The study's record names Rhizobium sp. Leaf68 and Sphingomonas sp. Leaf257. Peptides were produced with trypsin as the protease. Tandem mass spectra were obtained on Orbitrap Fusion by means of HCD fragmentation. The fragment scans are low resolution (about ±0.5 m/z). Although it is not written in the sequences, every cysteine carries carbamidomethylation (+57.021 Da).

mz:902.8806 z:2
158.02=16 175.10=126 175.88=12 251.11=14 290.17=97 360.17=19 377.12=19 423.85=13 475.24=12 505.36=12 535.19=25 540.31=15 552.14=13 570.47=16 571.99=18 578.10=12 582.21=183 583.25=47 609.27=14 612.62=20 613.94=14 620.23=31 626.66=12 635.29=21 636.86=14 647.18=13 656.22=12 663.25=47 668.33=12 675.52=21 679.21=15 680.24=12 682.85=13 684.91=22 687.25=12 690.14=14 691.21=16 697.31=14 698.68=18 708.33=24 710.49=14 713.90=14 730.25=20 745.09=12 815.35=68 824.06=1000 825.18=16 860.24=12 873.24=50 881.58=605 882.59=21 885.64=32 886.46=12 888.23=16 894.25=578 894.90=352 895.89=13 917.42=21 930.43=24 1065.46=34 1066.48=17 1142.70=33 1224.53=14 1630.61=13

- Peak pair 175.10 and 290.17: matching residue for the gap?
  The spacing of 115.07 matches aspartate (D), whose residue mass is 115.03.

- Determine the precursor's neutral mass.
  Applying (m/z − 1.00728) × 2 yields 1803.747 Da.

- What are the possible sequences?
  (carb)-DYGRQPQGYDYEDR [90%]

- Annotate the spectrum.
  y1+	175.10
y2+	290.17
b4+	535.19
y4+	582.21
y4+ M+1	583.25
a5+	635.29
b5+	663.25
b11-H2O++	684.91
y13++	824.06
parent-H2O++	894.25
b13+	1630.61

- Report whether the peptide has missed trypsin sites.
  Total missed: 1 (after R4).

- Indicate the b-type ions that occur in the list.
  b4, b5 and b13.

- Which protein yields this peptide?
  DUF2171 domain-containing protein (N4G62_07690, A0ABU5LPN5, Sphingomonas sanguinis), residues 180 to 193; the same sequence is also encoded elsewhere (other genes: 4).